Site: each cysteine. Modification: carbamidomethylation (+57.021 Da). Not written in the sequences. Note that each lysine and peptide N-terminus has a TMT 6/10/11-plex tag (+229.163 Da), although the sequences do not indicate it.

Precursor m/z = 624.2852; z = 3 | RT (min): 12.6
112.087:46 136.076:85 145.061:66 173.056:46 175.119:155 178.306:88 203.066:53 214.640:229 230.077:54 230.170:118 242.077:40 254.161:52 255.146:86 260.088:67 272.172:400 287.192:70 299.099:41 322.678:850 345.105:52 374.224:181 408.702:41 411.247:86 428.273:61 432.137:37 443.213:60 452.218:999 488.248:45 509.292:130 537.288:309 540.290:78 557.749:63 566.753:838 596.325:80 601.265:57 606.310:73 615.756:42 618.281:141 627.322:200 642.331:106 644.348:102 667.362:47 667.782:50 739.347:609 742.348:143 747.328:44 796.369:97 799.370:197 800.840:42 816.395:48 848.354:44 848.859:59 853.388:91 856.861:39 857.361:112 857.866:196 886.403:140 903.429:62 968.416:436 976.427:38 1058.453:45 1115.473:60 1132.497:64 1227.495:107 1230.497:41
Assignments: 175.119 = y1 +R | 272.172 = y2 +P | 428.273 = y3 +R | 214.640 = y3 2+ | 644.348 = y5 +SE | 322.678 = y5 2+ | 816.395 = y7 +GD | 408.702 = y7 2+ | 903.429 = y8 +S | 452.218 = y8 2+ | 1132.497 = y11 +GGD | 566.753 = y11 2+ | 667.782 = y13 2+ +SN[+0.9840] | 287.192 = b1 +G | 374.224 = b2 +S | 537.288 = b3 +Y | 739.347 = b5 +SN[+0.9840] | 796.369 = b6 +G | 853.388 = b7 +G | 968.416 = b8 +D | 1227.495 = b11 +SGD | 848.859 = b15 2+ | 254.161 = y2-H2O | 255.146 = y2-NH3 | 411.247 = y3-NH3 | 540.290 = y4-NH3 | 627.322 = y5-NH3 | 742.348 = y6-NH3 | 799.370 = y7-NH3 | 886.403 = y8-NH3 | 443.213 = y8-H2O 2+ | 1058.453 = y10-NH3 | 1115.473 = y11-NH3 | 557.749 = y11-H2O 2+ | 1230.497 = y12-NH3 | 615.756 = y12-NH3 2+ | 606.310 = b4-H2O | 509.292 = a3 | 618.281 = prec-H2O 3+ | 145.061 = internal SG | 173.056 = internal N[+0.9840]G | 203.066 = internal SN[+0.9840] | 230.077 = internal N[+0.9840]GG | 242.077 = internal SN[+0.9840]G-H2O | 260.088 = internal SN[+0.9840]G | 345.105 = internal N[+0.9840]GGD | 112.087 = imm. R-NH3 | 136.076 = imm. Y | 230.170 = intact tag
Best match: GSYSN[+0.9840]GGDSGDSERPR
Confidence: 0.99
Lower-ranked matches: none
Theoretical neutral mass: 1869.8292 Da; Backbone bonds with an ion: 12 of 15; Neutral mass: 1869.834 Da; Residues the ladder does not order: S4-N5, G10-D11, S12-E13

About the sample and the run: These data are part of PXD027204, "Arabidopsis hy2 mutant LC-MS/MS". Species of origin: Arabidopsis thaliana. Sample conditions: strain: Col-4; material: seedlings; genotype: wild type; medium: half-strength Murashige and Skoog, 1% sucrose, agar; fraction: 5. The peptides come from proteins digested with trypsin. Tandem mass spectra were obtained on Orbitrap Fusion Lumos by means of HCD fragmentation.